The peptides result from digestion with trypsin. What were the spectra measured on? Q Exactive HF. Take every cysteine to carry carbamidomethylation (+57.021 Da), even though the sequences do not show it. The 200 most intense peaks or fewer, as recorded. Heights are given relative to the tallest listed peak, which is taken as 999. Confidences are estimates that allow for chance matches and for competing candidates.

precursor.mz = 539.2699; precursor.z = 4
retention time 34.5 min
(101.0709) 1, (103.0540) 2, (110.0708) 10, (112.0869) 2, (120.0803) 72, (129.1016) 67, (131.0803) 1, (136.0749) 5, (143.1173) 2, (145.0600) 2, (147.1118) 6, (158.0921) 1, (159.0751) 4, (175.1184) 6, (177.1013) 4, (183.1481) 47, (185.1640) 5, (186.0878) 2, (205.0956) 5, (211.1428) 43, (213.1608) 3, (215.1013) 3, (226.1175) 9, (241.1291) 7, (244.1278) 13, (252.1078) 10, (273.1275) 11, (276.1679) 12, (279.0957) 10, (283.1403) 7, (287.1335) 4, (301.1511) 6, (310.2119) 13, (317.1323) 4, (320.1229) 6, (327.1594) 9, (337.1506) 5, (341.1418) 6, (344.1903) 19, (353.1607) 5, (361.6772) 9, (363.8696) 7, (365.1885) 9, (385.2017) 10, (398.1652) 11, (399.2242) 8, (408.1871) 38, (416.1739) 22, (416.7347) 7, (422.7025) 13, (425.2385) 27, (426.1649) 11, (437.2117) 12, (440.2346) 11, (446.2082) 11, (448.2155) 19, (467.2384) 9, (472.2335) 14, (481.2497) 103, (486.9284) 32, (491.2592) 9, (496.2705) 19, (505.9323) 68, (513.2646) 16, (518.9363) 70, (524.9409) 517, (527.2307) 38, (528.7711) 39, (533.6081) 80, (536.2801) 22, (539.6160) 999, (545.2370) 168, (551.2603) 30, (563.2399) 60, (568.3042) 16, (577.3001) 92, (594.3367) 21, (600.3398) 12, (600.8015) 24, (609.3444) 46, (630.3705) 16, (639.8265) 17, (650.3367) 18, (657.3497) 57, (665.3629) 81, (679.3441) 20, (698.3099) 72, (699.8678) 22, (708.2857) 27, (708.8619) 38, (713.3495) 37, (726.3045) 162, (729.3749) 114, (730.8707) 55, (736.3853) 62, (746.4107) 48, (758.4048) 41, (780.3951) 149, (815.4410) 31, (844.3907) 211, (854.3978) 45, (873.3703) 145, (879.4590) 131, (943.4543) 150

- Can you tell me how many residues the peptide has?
  A total of 18 residues.

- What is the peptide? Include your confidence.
  FGDKDYFKPLVDAIHNM(ox)K
Est. probability: 99%

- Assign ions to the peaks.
  844.3907: y7+, 545.2370: b5-H2O+, 726.3045: b6+, 943.4543: y8+, 780.3951: y7-CH4SO+, 873.3703: b7+, 879.4590: y8-CH4SO+, 729.3749: y6+, 481.2497: y4-CH4SO+, 577.3001: y10++, 665.3629: y6-CH4SO+, 120.0803: immonium F, 698.3099: a6+, 129.1016: y1-H2O+, 563.2399: b5+, 528.7711: y9++, 408.1871: y3+, 713.3495: b12++, 425.2385: internal PLVD, 708.2857: b6-H2O+, 536.2801: internal YFKP, 416.1739: internal GDKD, 448.2155: b4+, 496.2705: internal PLVDA, 344.1903: y3-CH4SO+, 568.3042: y10-H2O++, 472.2335: y8++, 310.2119: internal PLV, 422.7025: y7++, 437.2117: internal DAIH, 440.2346: y8-CH4SO++, 273.1275: y4++, 426.1649: internal DYF, 385.2017: y10+++, 110.0708: immonium H, 365.1885: y6++, 241.1291: y4-CH4SO++, 320.1229: b3+, 147.1118: y1+, 205.0956: b2+, 136.0749: immonium Y, 177.1013: a2+

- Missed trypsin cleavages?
  Yes: after K4 (1 in all).

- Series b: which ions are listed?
  b2, b3, b4, b5, b6, b7 and b12.